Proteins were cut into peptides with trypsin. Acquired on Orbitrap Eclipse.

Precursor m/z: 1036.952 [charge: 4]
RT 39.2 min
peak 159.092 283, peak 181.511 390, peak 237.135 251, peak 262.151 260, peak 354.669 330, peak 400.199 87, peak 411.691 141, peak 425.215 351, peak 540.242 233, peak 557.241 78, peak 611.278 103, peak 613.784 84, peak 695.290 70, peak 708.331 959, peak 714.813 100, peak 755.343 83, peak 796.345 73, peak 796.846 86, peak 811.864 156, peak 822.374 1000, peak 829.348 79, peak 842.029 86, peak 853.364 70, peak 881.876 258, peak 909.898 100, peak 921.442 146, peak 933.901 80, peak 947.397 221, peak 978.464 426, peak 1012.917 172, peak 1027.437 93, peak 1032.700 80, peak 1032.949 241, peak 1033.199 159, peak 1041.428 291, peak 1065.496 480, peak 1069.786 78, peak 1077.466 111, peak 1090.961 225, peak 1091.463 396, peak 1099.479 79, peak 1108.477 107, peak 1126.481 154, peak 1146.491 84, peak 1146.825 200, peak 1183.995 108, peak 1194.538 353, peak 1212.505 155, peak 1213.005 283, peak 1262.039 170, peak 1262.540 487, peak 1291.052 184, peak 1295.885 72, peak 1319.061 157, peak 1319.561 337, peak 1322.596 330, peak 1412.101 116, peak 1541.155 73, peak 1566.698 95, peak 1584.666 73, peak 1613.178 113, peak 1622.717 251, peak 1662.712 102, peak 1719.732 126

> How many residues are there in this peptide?
40 amino acid residues.

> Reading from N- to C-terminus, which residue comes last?
R (arginine).

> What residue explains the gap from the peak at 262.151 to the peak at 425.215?
Measured gap 163.064 versus residue mass 163.063: a match to tyrosine (Y).

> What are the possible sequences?
VHYGGEDAHFISDYGGGMMGVADGVGGWQESGVNPADYSR, 99%

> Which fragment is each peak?
822.374  y7
708.331  y6
1262.540  b25(2+) isotope
1065.496  y10
978.464  y9
1091.463  b21(2+) isotope
1194.538  y11
425.215  y3
1319.561  b27(2+) isotope
354.669  y6(2+)
1322.596  y12
1041.428  b20(2+)
159.092  W immonium
1213.005  b24(2+) isotope
262.151  y2
881.876  b17(2+)
237.135  b2
1622.717  y15
1032.949  p-NH3(4+) isotope
540.242  y4
1090.961  b21(2+)
947.397  b18(2+)
1146.825  b34(3+) isotope
1012.917  b19(2+)
1262.039  b25(2+)
1033.199  p-NH3(4+) 2nd isotope
1319.061  b27(2+)
811.864  y15(2+)
1212.505  b24(2+)
1126.481  b22(2+)
921.442  y8
411.691  y7(2+)
1412.101  b28(2+)
1183.995  b23(2+)
1108.477  b33(3+)
611.278  y5
714.813  b13(2+)
1027.437  b30(3+)
400.199  b3
796.846  b14(2+) isotope
613.784  b11(2+)
1146.491  b34(3+)
1032.700  p-NH3(4+)
829.348  b8
557.241  b10(2+)
796.345  b14(2+)
853.364  b16(2+)

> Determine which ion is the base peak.
The m/z 822.374 peak is y7, meaning the last 7 residues (NPADYSR), charge 1+.

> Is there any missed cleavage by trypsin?
Missed sites: 0.

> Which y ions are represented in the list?
y2, y3, y4, y5, y6, y7, y8, y9, y10, y11, y12 and y15.